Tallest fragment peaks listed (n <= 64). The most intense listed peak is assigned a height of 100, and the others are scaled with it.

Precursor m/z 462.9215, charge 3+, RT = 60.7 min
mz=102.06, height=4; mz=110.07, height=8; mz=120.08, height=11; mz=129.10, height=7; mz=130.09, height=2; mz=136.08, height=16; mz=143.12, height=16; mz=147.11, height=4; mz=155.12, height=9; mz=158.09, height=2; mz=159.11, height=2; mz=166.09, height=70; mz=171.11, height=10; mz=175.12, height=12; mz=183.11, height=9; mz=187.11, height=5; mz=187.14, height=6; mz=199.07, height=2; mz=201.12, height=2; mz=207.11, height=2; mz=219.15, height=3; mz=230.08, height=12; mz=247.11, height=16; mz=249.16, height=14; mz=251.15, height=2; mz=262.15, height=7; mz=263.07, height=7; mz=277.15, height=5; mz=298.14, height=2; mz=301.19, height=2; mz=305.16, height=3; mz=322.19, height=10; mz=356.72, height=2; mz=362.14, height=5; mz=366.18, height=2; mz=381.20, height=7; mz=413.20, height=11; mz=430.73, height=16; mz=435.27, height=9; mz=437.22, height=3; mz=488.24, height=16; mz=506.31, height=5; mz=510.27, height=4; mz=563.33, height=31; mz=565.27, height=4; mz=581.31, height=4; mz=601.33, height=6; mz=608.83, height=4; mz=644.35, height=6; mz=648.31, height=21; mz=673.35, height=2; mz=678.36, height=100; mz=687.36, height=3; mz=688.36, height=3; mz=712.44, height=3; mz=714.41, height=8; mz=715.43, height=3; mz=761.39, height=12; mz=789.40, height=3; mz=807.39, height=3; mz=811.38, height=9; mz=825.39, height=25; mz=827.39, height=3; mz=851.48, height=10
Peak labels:
mz,ion
175.12,y1 +R
262.15,y2 +S
488.24,y4 +PE
601.33,y5 +L
714.41,y6 +L
851.48,y7 +H
608.83,y10 2+ +DIH
644.35,y11 2+ +A
171.11,b2 +VA
673.35,b6
158.09,y1-NH3
143.12,a2
102.06,Imm-E
110.07,Imm-H
Shortlist: {"VADIHHLLPESR": 0.99}
Modifications: none
Intensity explained: 18%
Cleavages seen: 8 of 11
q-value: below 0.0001
Precursor neutral mass: 1385.743 Da
Stretches of unproven order: D3-H5, P9-E10
Another precursor seems to contribute: VM[Oxidation]DGALFR (2+), giving b2 247.11, y2 322.19, b3 362.14, y3 435.27, y4 506.31, y5 563.33, y6 678.36, y7 825.39

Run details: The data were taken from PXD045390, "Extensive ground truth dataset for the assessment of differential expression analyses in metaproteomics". Proteolysis was carried out with trypsin. Instrument: Orbitrap Exploris 480; fragmentation: HCD.